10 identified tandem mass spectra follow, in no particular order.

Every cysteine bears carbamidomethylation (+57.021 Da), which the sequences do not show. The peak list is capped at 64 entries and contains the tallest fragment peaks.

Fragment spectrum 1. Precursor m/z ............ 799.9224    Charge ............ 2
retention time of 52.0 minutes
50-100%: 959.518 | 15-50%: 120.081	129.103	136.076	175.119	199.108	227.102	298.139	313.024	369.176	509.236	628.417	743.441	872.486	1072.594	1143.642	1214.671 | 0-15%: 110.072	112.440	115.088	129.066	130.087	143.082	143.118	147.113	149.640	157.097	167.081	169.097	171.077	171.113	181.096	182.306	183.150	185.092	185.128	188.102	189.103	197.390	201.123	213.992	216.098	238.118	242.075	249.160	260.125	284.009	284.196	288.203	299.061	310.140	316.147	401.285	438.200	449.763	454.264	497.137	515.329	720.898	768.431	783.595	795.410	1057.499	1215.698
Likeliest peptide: GTPEAALSEDINLIR - 0.99
Backbone bonds with an ion: 12 of 14
Source protein: Signal recognition particle receptor subunit alpha (SRPRA, P08240)
Position in protein: 268-282
Stretches of unproven order: G1-T2, P3-E4
Explained peaks: 115.09 [internal AA-CO], 143.08 [internal AA], 171.11 [internal TP-CO], 175.12 [y1], 181.10 [internal TP-H2O], 185.13 [internal AL], 199.11 [internal TP], 201.12 [internal LS], 227.10 [internal PE], 238.12 [b3-H2O], 288.20 [y2], 298.14 [internal PEA], 369.18 [internal PEAA], 401.29 [y3], 438.20 [b5-H2O], 509.24 [b6-H2O], 515.33 [y4], 628.42 [y5], 720.90 [y13^2+], 743.44 [y6], 872.49 [y7], 959.52 [y8], 1072.59 [y9], 1143.64 [y10], 1214.67 [y11]

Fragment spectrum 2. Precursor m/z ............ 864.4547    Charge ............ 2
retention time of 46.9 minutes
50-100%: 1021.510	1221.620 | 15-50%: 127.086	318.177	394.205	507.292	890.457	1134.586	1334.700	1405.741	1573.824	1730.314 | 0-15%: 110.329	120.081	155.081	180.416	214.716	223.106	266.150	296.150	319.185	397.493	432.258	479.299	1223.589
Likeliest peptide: GPPAALSIMAQSTSIQR - 0.90
Backbone bonds with an ion: 7 of 16
Source protein: E3 ubiquitin-protein ligase UBR4 (UBR4, Q5T4S7)
Position in protein: 504-520
Stretches of unproven order: G1-P2, P3-A4, A10-R17
Explained peaks: 127.09 [a2], 155.08 [b2], 266.15 [internal PPA], 394.21 [b5], 507.29 [b6], 890.46 [y8], 1021.51 [y9], 1134.59 [y10], 1221.62 [y11], 1334.70 [y12], 1405.74 [y13], 1573.82 [y15]

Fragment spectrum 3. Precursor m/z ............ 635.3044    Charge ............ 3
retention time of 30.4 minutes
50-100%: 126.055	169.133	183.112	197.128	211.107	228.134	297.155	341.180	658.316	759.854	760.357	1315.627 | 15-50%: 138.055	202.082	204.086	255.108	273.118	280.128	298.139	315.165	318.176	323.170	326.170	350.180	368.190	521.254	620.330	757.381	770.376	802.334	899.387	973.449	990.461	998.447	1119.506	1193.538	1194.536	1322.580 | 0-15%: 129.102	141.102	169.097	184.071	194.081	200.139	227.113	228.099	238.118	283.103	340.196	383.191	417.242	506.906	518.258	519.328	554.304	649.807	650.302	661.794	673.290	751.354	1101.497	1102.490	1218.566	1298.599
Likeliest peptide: LNSAPVEGYSEHVGN(deam)KTT - 0.99
Backbone bonds with an ion: 8 of 17
Source protein: Lactosylceramide alpha-2,3-sialyltransferase (ST3GAL5, Q9UNP4)
Position in protein: 222-239
Stretches of unproven order: L1-N2, P5-V6, G8-Y9, S10-E11, H12-V13, G14-T18
Explained peaks: 200.14 [a2], 211.11 [b2-NH3], 228.13 [b2], 255.11 [internal NSA-H2O], 273.12 [internal NSA], 297.16 [b3-H2O], 298.14 [b3-NH3], 315.17 [b3], 326.17 [internal PVE], 368.19 [b4-H2O], 383.19 [internal PVEG], 521.25 [y5], 661.79 [y12^2+], 751.35 [b8-NH3], 757.38 [y7], 759.85 [y14^2+], 760.36 [y14^2+ M+1], 973.45 [y9], 1193.54 [y11], 1194.54 [y11 M+1], 1322.58 [y12]

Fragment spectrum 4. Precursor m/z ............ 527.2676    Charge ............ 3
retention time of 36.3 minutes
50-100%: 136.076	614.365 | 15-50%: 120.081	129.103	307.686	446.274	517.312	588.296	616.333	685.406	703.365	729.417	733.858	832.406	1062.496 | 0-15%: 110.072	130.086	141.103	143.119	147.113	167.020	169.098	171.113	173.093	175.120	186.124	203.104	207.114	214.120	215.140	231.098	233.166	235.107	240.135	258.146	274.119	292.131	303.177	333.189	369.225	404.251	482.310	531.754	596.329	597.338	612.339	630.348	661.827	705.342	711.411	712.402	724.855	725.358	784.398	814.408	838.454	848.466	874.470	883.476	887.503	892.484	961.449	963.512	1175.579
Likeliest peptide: LGSFLTEESPDKEK - 0.99
Backbone bonds with an ion: 11 of 13
Source protein: Rho guanine nucleotide exchange factor 35 (ARHGEF35, A5YM69)
Position in protein: 466-479
Stretches of unproven order: P10-D11, K12-E13
Explained peaks: 120.08 [imm(F)], 129.10 [y1-H2O], 130.09 [y1-NH3], 143.12 [a2], 147.11 [y1], 171.11 [b2], 240.14 [b3-H2O], 258.15 [b3], 274.12 [internal GSF-H2O], 292.13 [internal GSF], 404.25 [y3], 531.75 [y9^2+], 588.30 [y10^2+], 616.33 [y5], 661.83 [y11^2+], 703.37 [y6], 705.34 [y12^2+], 724.86 [y13-H2O^2+], 725.36 [y13-H2O^2+ M+1], 733.86 [y13^2+], 814.41 [y7-H2O], 832.41 [y7], 961.45 [y8], 1062.50 [y9], 1175.58 [y10]

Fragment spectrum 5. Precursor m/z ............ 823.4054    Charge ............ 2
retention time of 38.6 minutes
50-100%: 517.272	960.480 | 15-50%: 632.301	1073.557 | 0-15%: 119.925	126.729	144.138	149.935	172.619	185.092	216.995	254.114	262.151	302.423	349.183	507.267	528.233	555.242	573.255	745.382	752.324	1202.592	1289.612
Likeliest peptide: LDQSELSQLDPASSR - 0.99
Backbone bonds with an ion: 9 of 14
Source protein: Reticulophagy regulator 3 (RETREG3, Q86VR2)
Position in protein: 450-464
Stretches of unproven order: L1-Q3, S7-Q8, P11-A12, S14-R15
Explained peaks: 262.15 [y2], 349.18 [y3], 517.27 [y5], 555.24 [b5-H2O], 573.26 [b5], 632.30 [y6], 745.38 [y7], 960.48 [y9], 1073.56 [y10], 1202.59 [y11], 1289.61 [y12]

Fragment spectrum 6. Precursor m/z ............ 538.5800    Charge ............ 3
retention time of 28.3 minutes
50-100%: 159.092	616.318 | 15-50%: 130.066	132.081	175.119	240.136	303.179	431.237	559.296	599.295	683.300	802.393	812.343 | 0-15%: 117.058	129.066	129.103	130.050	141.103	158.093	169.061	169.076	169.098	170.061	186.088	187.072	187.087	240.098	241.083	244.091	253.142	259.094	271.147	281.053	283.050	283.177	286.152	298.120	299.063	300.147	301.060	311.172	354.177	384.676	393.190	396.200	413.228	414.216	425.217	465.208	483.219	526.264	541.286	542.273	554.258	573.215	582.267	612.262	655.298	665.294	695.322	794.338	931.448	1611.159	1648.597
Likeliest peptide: APAAGGEEEWGQQQR - 0.90
Backbone bonds with an ion: 12 of 14
Source protein: Protein HEXIM1 (HEXIM1, O94992)
Position in protein: 132-146
Stretches of unproven order: A1-P2
Explained peaks: 129.07 [internal AG], 141.10 [a2], 158.09 [y1-NH3], 159.09 [imm(W)], 169.06 [internal GE-H2O], 169.10 [b2], 175.12 [y1], 186.09 [internal GQ], 187.07 [internal GE], 240.14 [b3], 241.08 [internal EE-H2O], 244.09 [internal GGE], 259.09 [internal EE], 283.18 [a4], 286.15 [y2-NH3], 300.15 [y5-NH3^2+], 303.18 [y2], 311.17 [b4], 354.18 [internal PAAGG], 393.19 [y6-NH3^2+], 413.23 [y3-H2O], 414.22 [y3-NH3], 425.22 [b6], 431.24 [y3], 483.22 [internal PAAGGE], 526.26 [a7], 541.29 [y4-H2O], 542.27 [y4-NH3], 554.26 [b7], 559.30 [y4], 599.30 [y5-NH3], 616.32 [y5], 665.29 [b8-H2O], 683.30 [b8], 794.34 [b9-H2O], 802.39 [y6], 812.34 [b9], 931.45 [y7]

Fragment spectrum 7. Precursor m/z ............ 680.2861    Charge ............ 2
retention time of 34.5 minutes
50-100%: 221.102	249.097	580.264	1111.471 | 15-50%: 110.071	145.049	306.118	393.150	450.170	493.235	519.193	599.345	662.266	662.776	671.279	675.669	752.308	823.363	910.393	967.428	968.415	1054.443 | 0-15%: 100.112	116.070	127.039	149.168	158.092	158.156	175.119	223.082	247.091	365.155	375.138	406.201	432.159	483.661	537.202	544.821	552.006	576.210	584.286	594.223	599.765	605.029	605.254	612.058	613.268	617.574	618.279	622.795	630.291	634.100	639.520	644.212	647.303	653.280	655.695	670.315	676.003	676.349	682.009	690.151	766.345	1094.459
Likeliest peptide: (pyro)-QHGSGSGWSSSSGR - 0.99
Backbone bonds with an ion: 10 of 13
Source protein: Hornerin (HRNR, Q86YZ3)
Stretches of unproven order: Q1-H2, S11-G13
Explained peaks: 110.07 [imm(H)], 158.09 [y1-NH3], 175.12 [y1], 221.10 [a2], 249.10 [b2], 306.12 [b3], 365.16 [a4], 375.14 [b4-H2O], 393.15 [b4], 406.20 [y4], 432.16 [b5-H2O], 450.17 [b5], 493.24 [y5], 519.19 [b6-H2O], 537.20 [b6], 576.21 [b7-H2O], 580.26 [y6], 594.22 [b7], 671.28 [precursor-H2O^2+], 766.35 [y7], 823.36 [y8], 910.39 [y9], 967.43 [y10], 1054.44 [y11], 1094.46 [y12-NH3], 1111.47 [y12]

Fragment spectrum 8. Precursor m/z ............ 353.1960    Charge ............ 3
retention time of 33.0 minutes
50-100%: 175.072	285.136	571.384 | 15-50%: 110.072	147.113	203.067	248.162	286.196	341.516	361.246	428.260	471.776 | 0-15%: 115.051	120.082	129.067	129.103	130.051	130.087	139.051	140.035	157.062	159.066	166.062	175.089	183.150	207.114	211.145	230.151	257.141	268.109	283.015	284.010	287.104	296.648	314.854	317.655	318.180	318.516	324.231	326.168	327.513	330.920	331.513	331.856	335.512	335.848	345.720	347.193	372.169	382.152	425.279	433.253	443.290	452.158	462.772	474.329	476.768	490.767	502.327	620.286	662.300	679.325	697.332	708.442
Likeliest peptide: DSFHPLITK - 0.99
Backbone bonds with an ion: 8 of 8
Source protein: Lysosome membrane protein 2 (SCARB2, Q14108)
Position in protein: 254-262
Stretches of unproven order: none
Explained peaks: 110.07 [imm(H)], 120.08 [imm(F)], 129.10 [y1-H2O], 130.09 [y1-NH3], 147.11 [y1], 175.07 [a2], 183.15 [internal PL-CO], 203.07 [b2], 211.15 [internal PL], 230.15 [y2-H2O], 248.16 [y2], 257.14 [internal FH-CO], 285.14 [internal FH], 286.20 [y5^2+], 314.85 [y8^3+], 324.23 [internal PLI], 345.72 [y6-H2O^2+], 347.19 [precursor-H2O^3+], 361.25 [y3], 372.17 [internal SFH], 425.28 [internal PLIT], 428.26 [y7^2+], 462.77 [y8-H2O^2+], 471.78 [y8^2+], 474.33 [y4], 571.38 [y5], 679.33 [b6-H2O], 697.33 [b6], 708.44 [y6]

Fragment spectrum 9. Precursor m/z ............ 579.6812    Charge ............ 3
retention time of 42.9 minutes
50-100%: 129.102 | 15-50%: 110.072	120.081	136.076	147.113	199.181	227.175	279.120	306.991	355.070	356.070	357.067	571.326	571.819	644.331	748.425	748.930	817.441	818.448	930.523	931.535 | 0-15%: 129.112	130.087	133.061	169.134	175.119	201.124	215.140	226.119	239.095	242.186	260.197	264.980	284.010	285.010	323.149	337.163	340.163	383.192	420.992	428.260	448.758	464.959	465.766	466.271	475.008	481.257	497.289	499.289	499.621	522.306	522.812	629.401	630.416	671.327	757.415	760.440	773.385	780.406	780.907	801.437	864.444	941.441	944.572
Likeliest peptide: LKPQNLLINEKGELK - 0.90
Backbone bonds with an ion: 6 of 14
Source protein: Cyclin-dependent kinase 17 (CDK17, Q00537)
Position in protein: 314-328
Stretches of unproven order: L1-K2, P3-L6, N9-E13
Explained peaks: 129.10 [y1-H2O], 130.09 [y1-NH3], 147.11 [y1], 242.19 [b2], 260.20 [y2], 465.77 [y8^2+], 466.27 [y8^2+ M+1], 499.29 [y13^3+], 499.62 [y13^3+ M+1], 522.31 [y9^2+], 748.43 [y13^2+], 748.93 [y13^2+ M+1], 817.44 [y7], 930.52 [y8]

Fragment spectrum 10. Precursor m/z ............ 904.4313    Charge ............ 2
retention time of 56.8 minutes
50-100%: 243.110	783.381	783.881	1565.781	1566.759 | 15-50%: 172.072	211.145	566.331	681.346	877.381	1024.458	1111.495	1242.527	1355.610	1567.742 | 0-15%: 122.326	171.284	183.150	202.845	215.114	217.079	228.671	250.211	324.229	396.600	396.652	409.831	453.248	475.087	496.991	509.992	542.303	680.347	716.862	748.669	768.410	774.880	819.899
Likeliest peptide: NGAPIIMSFPHFYQAD - 0.90
Backbone bonds with an ion: 7 of 15
Source protein: Lysosome membrane protein 2 (SCARB2, Q14108)
Position in protein: 331-346
Stretches of unproven order: N1-G2, P4-I5, P10-D16
Explained peaks: 172.07 [b2], 183.15 [internal PI-CO], 211.15 [internal PI], 215.11 [a3], 243.11 [b3], 324.23 [internal PII], 453.25 [b5], 542.30 [internal PIIMS], 566.33 [b6], 680.35 [b7-NH3], 783.38 [y13^2+], 783.88 [y13^2+ M+1], 877.38 [y7], 1024.46 [y8], 1111.50 [y9], 1242.53 [y10], 1355.61 [y11]

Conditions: The sample was obtained from Homo sapiens. Peptides were fragmented with HCD.